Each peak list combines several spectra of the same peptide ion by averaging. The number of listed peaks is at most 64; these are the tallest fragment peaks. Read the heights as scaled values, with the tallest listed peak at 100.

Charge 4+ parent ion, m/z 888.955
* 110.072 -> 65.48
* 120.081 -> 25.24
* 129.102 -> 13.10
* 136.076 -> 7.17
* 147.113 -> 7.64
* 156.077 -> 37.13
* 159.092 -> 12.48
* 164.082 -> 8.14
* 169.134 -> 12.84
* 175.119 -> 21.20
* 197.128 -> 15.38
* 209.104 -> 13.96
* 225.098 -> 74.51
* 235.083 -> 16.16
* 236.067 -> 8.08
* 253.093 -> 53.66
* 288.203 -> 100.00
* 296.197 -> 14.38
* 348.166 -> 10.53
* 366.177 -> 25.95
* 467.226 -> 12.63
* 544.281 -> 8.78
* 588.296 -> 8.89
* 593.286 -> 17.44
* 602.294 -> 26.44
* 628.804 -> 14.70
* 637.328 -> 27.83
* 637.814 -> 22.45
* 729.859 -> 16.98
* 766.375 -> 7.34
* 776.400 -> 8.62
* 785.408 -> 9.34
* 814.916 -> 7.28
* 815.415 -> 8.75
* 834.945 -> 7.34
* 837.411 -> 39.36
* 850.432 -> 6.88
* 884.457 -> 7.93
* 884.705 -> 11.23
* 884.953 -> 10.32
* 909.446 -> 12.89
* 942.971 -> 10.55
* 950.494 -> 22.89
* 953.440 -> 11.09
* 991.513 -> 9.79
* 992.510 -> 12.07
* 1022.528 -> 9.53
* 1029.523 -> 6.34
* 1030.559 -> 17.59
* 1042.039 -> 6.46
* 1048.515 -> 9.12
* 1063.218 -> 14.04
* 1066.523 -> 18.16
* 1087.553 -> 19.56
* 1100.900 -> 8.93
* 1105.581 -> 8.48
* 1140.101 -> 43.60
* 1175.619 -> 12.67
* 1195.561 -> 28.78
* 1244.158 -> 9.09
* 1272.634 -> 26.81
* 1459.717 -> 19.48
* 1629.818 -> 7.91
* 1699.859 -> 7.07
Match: N[Deamidated]HLTGETQALHAPVVVNAAGIWGQHIAEYADLR 0.99
Modified residues: deamidation on N1
Monoisotopic mass: 3551.7910 Da
Backbone bonds with an ion: 22 of 32
From protein: Anaerobic glycerol-3-phosphate dehydrogenase subunit A (glpA, P0A9C0)
Position in protein: 191-223
Annotation: 288.203 (y2); 225.098 (a2); 110.072 (Imm-H); 253.093 (b2); 1140.101 (y21++); 837.411 (y7); 637.328 (y5); 1272.634 (y11); 602.294 (b11++); 366.177 (b3); 950.494 (y8); 637.814 (b12++); 175.119 (y1); 1087.553 (y9); 1066.523 (b10); 593.286 (b11-H2O++); 729.859 (y12++); 235.083 (b2-H2O); 197.128 (internal-PV); 628.804 (b12-H2O++); 296.197 (internal-PVV); 1063.218 (y30+++); 209.104 (internal-HA); 169.134 (internal-PV-CO); 1175.619 (y22++); 467.226 (b4); 159.092 (Imm-W); 992.510 (y18++); 884.705 (parent-NH3++++); 953.440 (b9); 942.971 (y17++); 348.166 (b3-H2O); 884.953 (parent-NH3++++ 13C); 991.513 (b20++); 785.408 (b15++); 1048.515 (b10-H2O); 1244.158 (y23++); 1100.900 (y31+++); 544.281 (y9++); 815.415 (y14++ 13C); 776.400 (b15-H2O++); 236.067 (b2-NH3); 884.457 (parent-H2O++++); 766.375 (y6); 834.945 (b16++); 814.916 (y14++); 136.076 (Imm-Y); 1699.859 (y15); 850.432 (y15++); 1042.039 (y19++); 1029.523 (y29+++)

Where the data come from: The biological material was derived from Escherichia coli. Peptide fragmentation: HCD.